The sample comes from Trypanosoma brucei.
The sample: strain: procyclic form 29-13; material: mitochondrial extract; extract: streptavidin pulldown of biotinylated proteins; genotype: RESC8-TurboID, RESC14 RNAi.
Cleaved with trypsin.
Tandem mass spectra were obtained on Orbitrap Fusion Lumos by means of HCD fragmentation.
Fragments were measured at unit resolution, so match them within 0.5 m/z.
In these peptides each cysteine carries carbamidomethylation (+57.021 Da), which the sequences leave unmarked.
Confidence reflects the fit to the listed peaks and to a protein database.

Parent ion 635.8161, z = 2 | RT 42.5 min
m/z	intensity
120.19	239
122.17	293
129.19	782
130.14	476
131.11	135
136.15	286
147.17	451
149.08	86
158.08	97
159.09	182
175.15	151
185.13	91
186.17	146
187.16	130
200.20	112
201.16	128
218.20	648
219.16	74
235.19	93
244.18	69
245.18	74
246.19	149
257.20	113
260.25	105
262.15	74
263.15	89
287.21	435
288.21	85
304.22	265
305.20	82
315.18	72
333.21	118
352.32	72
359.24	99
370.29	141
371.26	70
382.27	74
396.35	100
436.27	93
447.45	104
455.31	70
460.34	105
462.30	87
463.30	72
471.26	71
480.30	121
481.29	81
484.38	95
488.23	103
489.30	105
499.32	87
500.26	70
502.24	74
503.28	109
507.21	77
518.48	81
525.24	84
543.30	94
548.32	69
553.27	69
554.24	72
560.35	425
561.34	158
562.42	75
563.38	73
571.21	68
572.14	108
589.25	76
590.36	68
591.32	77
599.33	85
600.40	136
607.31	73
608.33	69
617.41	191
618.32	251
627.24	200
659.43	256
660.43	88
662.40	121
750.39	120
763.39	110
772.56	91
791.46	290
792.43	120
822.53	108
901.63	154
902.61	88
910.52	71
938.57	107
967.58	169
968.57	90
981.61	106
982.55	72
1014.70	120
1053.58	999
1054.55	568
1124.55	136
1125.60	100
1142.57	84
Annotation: [(129.19, "y1-H2O"), (147.17, "y1"), (200.20, "y2-H2O"), (201.16, "y2-NH3"), (218.20, "y2"), (287.21, "b2-NH3"), (304.22, "b2"), (315.18, "y3-H2O"), (333.21, "y3"), (462.30, "y4-H2O"), (480.30, "y4"), (484.38, "y8 2+"), (548.32, "b4"), (591.32, "y5-H2O"), (662.40, "b5"), (791.46, "b6"), (792.43, "b6 M+1"), (910.52, "a7"), (938.57, "b7"), (967.58, "y8"), (968.57, "y8 M+1"), (1053.58, "b8"), (1054.55, "b8 M+1"), (1124.55, "b9"), (1125.60, "b9 M+1")]
Sequence: FRPFNEFDAK
How sure: 0.99
Elemental formula: C60H83N15O16 | Calculated mass: 1269.6142 Da | Precursor mass error: +2.7 ppm | Matched intensity: 41% | Backbone bonds with an ion: 7 of 9 | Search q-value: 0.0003 | Observed mass: 1269.618 Da | Residues whose order the peaks leave open: F1-R2, P3-F4